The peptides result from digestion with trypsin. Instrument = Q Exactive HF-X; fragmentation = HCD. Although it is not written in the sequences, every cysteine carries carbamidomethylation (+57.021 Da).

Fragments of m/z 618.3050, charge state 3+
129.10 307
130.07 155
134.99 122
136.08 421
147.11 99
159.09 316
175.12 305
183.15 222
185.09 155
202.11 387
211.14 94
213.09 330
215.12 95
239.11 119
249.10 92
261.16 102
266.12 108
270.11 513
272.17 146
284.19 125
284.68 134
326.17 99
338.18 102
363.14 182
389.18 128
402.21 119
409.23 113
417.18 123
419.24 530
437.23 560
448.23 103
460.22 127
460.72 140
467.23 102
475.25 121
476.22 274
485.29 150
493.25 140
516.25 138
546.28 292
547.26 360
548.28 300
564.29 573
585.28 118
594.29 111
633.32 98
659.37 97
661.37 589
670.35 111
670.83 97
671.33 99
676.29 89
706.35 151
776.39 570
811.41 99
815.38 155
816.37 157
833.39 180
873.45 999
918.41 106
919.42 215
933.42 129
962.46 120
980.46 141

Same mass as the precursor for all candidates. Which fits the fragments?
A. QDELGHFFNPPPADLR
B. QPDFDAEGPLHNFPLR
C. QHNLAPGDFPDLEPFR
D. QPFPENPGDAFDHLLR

Chosen: C (QHNLAPGDFPDLEPFR). Matches (b and y ions) = 1 for A, 1 for B, 12 for C and 1 for D.

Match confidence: 99%
Assigned peaks: y1 175.12; int. PD-CO 185.09; int. PD 213.09; b2-NH3 249.10; b2 266.12; int. PGD 270.11; int. PDL 326.17; b3-NH3 363.14; y3-NH3 402.21; int. PGDF 417.18; y3 419.24; y7^2+ 437.23; b4-NH3 476.22; b4 493.25; b5-H2O 546.28; b5-NH3 547.26; y4 548.28; b5 564.29; y5 661.37; y6 776.39; b8-H2O 815.38; b8 833.39; y7 873.45; b9 980.46